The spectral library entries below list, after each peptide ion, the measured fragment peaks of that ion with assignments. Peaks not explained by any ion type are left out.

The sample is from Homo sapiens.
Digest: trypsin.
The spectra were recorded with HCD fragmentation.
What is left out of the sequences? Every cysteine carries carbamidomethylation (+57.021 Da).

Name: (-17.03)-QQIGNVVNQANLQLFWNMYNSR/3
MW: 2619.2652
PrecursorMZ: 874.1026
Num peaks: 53
120.082 6 immonium F
159.093 7 immonium W
171.114 1 internal IG
175.120 5 y1
212.104 3 a2
228.137 1 internal NL
233.167 2 internal LF-CO
240.100 16 b2
242.151 6 internal QI
243.110 5 internal NQ
261.162 1 internal LF
262.153 15 y2
271.143 2 internal GNV
285.158 24 internal IGN
299.174 1 internal QIG
301.133 3 internal WN
306.162 2 internal FW-CO
314.147 3 internal NQA
325.189 16 a3
334.156 1 internal FW
342.179 2 internal VNQ
353.184 22 b3
356.195 2 internal NLQ
359.169 2 y3-NH3
370.210 1 internal GNVV
376.196 18 y3
384.227 3 internal IGNV
410.207 11 b4
427.233 4 internal NVVN
428.192 4 internal NQAN
448.202 1 internal FWN
469.283 1 internal NLQL
496.258 3 a5
507.224 2 b5-NH3
524.250 18 b5
539.261 30 y4
595.322 4 a6
606.294 5 b6-NH3
623.319 100 b6
670.300 17 y5
705.363 5 b7-NH3
722.387 12 b7
767.320 5 y6-NH3
784.345 45 y6
953.404 4 y7-NH3
964.496 5 b9
970.424 46 y7
1035.526 7 b10
1117.496 35 y8
1230.579 19 y9
1262.654 5 b12
1358.642 6 y10
1359.650 6 y10 isotope
Match confidence: 99%

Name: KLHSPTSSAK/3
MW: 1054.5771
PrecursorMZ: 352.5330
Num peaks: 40
110.071 48 immonium H
129.102 100 y1-H2O
130.086 60 y1-NH3
147.113 65 y1
157.060 7 internal SS-H2O
157.097 6 internal SP-CO
159.076 7 internal SA
167.081 7 internal SP-H2O
171.113 20 internal PT-CO
175.071 7 internal SS
181.613 14 b3-NH3++
185.092 8 internal SP
190.126 9 b3++
199.108 10 internal PT
201.124 7 y2-NH3
218.150 40 y2
223.155 14 internal LH-CO
225.098 26 internal HS
225.129 14 b4-NH3++
242.187 8 b2
251.150 45 internal LH
268.129 7 internal SPT-H2O
273.655 6 b5-NH3++
286.140 7 internal SPT
295.660 48 y6++
305.182 34 y3
323.689 8 b6-H2O++
338.182 14 internal LHS
361.233 18 b3-H2O
362.218 27 b3-NH3
373.174 8 internal SPTS
379.245 35 b3
392.213 72 y4
398.701 15 y8-H2O++
407.706 17 y8++
448.271 11 b4-H2O
449.250 21 b4-NH3
455.242 17 b9++
466.276 15 b4
493.261 73 y5
Match confidence: 99%